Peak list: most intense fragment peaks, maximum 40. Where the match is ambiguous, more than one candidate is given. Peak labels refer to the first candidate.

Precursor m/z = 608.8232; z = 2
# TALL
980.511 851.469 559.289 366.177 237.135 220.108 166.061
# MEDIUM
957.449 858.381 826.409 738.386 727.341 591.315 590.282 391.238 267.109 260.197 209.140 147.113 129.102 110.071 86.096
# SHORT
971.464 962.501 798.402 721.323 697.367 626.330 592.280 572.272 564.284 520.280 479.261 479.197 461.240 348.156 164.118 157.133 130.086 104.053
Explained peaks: y(1) +K = 147.113, y(2) +L = 260.197, y(3) +M = 391.238, y(4) +E = 520.280, y(5) +A = 591.315, y(6) +F = 738.386, y(7) +L = 851.469, y(8) +E = 980.511, y(9)^2 +H = 559.289, b(2) +VH = 237.135, b(3) +E = 366.177, b(4) +L = 479.261, b(5) +F = 626.330, b(6) +A = 697.367, b(7) +E = 826.409, b(8) +M = 957.449, y(1)-H2O = 129.102, y(1)-NH3 = 130.086, y(8)-H2O = 962.501, a(2) = 209.140, internal-HE = 267.109, internal-FAE = 348.156, internal-ELFA = 461.240, internal-FAEM = 479.197, imm(L/I) = 86.096, imm(M) = 104.053, imm(H) = 110.071
Call: VHELFAEMLK
How sure: confident
Elemental formula: C56H89N13O15S | Monoisotopic mass: 1215.6322 Da | Bonds covered: 9 of 9 | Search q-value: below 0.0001 | Organism: Prevotella intermedia | Neutral mass: 1215.632 Da

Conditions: This one is from Prevotella intermedia ATCC 25611 = DSM 20706. Recorded for this sample: strain: ATCC 25611. Protein digestion was performed with trypsin. Instrument | Orbitrap Fusion Lumos.